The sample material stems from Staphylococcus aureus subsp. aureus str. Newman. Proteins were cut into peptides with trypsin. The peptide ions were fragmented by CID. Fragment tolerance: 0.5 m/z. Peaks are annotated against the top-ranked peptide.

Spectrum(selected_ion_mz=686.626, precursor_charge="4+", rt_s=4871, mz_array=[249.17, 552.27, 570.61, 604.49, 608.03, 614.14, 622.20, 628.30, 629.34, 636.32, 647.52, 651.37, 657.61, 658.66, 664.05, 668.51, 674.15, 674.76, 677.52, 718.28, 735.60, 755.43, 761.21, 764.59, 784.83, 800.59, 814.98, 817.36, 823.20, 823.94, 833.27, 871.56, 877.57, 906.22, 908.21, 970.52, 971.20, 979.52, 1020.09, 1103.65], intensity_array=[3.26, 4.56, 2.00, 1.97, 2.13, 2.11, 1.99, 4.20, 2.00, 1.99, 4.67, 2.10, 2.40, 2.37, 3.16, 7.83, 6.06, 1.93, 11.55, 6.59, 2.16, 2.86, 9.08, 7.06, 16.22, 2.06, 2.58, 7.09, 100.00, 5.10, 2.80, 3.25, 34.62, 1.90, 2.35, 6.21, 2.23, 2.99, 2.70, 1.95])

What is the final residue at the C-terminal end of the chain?
Residue: lysine (K).

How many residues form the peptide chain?
It contains 24 residues.

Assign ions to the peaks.
735.60 y6, 1103.65 y10, 674.15 y12++, 970.52 y17++, 647.52 y17+++, 1020.09 y18++, 761.21 y20+++, 784.83 y21+++, 823.20 y22+++, 877.57 y23+++, 249.17 a2, 677.52 a6

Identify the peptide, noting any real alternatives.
{"IYDAELVETNK[+8.0142]INEPGTIIETTK[+8.0142]K[+8.0142]": "99%"}